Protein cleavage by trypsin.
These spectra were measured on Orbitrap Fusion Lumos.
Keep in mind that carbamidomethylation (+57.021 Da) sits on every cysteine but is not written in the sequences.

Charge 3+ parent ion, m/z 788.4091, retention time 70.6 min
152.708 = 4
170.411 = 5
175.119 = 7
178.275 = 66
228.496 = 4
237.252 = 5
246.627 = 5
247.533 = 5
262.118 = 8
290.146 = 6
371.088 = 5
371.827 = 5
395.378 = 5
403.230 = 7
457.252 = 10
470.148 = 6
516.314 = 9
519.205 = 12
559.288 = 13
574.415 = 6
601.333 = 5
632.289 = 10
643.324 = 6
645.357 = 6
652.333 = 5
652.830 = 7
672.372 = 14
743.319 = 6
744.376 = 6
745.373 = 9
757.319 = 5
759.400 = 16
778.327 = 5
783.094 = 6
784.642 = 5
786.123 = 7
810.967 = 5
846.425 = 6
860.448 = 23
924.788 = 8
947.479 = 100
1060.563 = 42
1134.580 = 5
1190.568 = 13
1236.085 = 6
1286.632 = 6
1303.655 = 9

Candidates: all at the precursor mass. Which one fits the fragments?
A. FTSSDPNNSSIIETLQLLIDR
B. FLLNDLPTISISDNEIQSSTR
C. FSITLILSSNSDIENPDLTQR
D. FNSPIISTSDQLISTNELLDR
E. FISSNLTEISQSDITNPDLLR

Option D, FNSPIISTSDQLISTNELLDR.

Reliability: very high
Peaks accounted for:
- 175.12: y(1)
- 290.15: y(2)
- 403.23: y(3)
- 516.31: y(4)
- 645.36: y(5)
- 1060.56: y(9)
- 846.43: y(15)^2+
- 262.12: b(2)
- 559.29: b(5)
- 672.37: b(6)
- 759.40: b(7)
- 860.45: b(8)
- 947.48: b(9)
- 1190.57: b(11)
- 1303.66: b(12)
- 1286.63: b(12)-17